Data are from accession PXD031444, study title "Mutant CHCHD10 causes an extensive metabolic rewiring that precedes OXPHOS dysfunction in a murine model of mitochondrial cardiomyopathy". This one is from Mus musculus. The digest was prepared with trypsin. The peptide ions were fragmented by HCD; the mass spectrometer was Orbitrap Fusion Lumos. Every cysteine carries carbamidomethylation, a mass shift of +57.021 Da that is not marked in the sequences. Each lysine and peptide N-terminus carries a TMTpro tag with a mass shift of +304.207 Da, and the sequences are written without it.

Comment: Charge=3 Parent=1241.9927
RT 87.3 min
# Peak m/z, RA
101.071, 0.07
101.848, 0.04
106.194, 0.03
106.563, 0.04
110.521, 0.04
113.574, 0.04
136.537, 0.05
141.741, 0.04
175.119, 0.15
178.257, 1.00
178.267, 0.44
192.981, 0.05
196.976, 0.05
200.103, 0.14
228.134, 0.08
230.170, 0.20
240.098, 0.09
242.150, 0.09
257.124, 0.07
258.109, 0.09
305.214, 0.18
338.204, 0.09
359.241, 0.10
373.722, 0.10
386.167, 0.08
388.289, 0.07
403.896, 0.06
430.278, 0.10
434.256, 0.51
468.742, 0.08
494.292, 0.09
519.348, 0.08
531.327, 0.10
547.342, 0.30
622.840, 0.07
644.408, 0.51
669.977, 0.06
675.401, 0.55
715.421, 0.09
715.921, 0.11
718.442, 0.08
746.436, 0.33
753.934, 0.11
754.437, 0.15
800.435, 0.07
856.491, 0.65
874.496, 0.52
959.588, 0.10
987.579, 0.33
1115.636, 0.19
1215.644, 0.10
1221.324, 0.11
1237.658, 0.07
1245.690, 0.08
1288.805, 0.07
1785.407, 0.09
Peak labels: y1 at 175.119 | y3 at 359.241 | y4 at 430.278 | y5 at 531.327 | y6 at 644.408 | y8 at 856.491 | y9 at 1288.805 | y11(2+) at 753.934 | b1 at 434.256 | b2 at 547.342 | b3 at 675.401 | b4 at 746.436 | b5 at 874.496 | b6 at 987.579 | b7 at 1115.636 | a2 at 519.348 | a4 at 718.442 | a6 at 959.588 | int(QA) at 200.103 | int(QV) at 228.134 | int(QE-H2O) at 240.098 | int(LQ) at 242.150 | int(QQ) at 257.124 | int(QE) at 258.109 | int(QEQ) at 386.167 | imm. Q at 101.071 | cleaved tag at 305.214 | y11(2+) M+1 at 754.437
Best match: ELQAQLQEQQVQVEM[Oxidation]DMSKPDLTAALR (80%); else ELQAQLQEQQVQVEMDM[Oxidation]SKPDLTAALR (20%)
The site of the modification is ambiguous.
Protein: Desmin (Des, P31001); Organism: Mus musculus; Neutral mass: 3722.956 Da